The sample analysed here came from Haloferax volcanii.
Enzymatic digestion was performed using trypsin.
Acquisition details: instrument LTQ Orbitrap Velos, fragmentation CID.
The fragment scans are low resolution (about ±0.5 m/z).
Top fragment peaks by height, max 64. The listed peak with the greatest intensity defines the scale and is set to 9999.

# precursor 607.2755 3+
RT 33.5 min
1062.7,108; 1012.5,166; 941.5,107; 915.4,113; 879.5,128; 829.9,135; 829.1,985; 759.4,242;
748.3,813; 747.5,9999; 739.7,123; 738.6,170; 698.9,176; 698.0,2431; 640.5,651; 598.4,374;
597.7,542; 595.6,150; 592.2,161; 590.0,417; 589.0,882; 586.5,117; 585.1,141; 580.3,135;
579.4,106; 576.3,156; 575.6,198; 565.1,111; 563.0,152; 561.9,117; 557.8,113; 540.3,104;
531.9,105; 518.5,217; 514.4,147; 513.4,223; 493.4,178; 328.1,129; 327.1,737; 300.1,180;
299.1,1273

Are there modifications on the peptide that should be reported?
No.

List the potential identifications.
YYVDEDRPSYQQEK 0.99

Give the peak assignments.
- a2, 299.1
- b2, 327.1
- y8^2+, 518.5
- y10^2+, 640.5
- y11^2+, 698.0
- y12^2+, 747.5
- y13^2+, 829.1

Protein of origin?
2-ketoglutarate ferredoxin oxidoreductase subunit beta (G3A49_09720, A0A6C0UZH6), residues 265 to 278; the same sequence is also encoded elsewhere (other genes: 1).